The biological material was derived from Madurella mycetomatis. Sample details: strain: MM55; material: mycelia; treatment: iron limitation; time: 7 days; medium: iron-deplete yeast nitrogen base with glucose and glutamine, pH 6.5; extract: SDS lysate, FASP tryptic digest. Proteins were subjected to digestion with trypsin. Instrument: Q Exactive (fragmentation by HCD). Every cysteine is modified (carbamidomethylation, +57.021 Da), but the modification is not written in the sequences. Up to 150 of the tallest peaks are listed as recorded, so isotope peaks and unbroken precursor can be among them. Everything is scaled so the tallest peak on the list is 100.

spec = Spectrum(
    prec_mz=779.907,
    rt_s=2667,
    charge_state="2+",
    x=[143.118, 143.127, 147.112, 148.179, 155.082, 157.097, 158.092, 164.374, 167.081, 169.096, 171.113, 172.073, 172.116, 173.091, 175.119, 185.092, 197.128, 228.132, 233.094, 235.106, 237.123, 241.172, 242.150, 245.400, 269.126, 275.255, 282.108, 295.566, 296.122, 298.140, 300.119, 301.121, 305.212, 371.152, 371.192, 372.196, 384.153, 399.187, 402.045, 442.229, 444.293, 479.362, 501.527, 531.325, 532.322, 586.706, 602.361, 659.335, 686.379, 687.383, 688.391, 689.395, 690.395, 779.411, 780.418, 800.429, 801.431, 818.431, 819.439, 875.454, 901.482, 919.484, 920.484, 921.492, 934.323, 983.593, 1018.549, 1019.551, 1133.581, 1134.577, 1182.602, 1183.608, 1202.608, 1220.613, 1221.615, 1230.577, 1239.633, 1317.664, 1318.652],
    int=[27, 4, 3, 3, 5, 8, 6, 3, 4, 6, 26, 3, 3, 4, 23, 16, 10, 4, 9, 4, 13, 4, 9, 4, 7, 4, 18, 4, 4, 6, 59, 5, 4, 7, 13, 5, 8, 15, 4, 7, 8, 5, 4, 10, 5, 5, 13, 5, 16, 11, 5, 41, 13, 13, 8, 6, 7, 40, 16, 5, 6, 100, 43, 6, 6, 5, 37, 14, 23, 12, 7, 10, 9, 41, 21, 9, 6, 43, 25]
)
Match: GLAPSDVTESASGIVR
P(correct): 0.99
PTMs: none | Monoisotopic mass: 1557.7999 Da | Share of listed intensity explained: 71% | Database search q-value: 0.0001 | Protein match: Nitrogen assimilation transcription factor nit-4 (MMYC01_205633, A0A175W7D7) | Location: 486-501 | Order not fixed by the main ion series: G1-L2, G13-V15
Ion assignments: a2 = 143.118, int(PS-CO) = 157.097, y1-NH3 = 158.092, int(PS-H2O) = 167.081, int(AP) = 169.096, b2 = 171.113, b2 iso1 = 172.116, y1 = 175.119, int(PS) = 185.092, b3 = 242.150, int(PSD-H2O) = 282.108, int(PSD) = 300.119, int(PSD) iso1 = 301.121, int(PSDV) = 399.187, y4 = 444.293, y5 = 531.325, y6 = 602.361, y13++ = 659.335, y7 = 689.395, y7 iso1 = 690.395, y8-H2O = 800.429, y8 = 818.431, y8 iso1 = 819.439, y9-H2O = 901.482, y9 = 919.484, y9 iso1 = 920.484, y9 iso2 = 921.492, y10 = 1018.549, y10 iso1 = 1019.551, y11 = 1133.581, y11 iso1 = 1134.577, y12-H2O = 1202.608, y12 = 1220.613, y12 iso1 = 1221.615, y13 = 1317.664